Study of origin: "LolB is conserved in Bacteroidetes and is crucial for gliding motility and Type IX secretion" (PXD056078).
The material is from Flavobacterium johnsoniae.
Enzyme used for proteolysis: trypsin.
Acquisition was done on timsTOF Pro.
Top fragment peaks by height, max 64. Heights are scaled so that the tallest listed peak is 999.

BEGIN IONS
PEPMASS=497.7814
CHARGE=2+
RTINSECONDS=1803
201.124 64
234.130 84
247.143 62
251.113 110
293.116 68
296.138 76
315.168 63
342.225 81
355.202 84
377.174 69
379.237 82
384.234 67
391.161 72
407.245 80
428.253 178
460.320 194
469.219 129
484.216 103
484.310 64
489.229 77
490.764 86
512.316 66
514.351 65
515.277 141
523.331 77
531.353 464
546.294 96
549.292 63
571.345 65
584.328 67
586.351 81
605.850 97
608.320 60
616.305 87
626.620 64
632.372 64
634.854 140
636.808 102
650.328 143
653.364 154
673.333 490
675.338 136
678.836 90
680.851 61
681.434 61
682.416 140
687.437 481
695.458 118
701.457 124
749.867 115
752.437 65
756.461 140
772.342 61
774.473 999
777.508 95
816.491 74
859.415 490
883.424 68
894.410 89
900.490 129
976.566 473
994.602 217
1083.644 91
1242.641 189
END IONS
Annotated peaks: 774.473 y8, 687.437 y7, 531.353 y5, 460.320 y4, 756.461 y8-H2O, 315.168 internal SGVA
Peptide: GYSGVAILSK
Confidence: 0.90
PTMs: none
Elemental formula: C45H75N11O14
Precursor error: -1.3 ppm
Share of listed intensity explained: 26%
Cleavages seen: 4 of 9
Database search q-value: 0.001
Measured neutral mass: 993.548 Da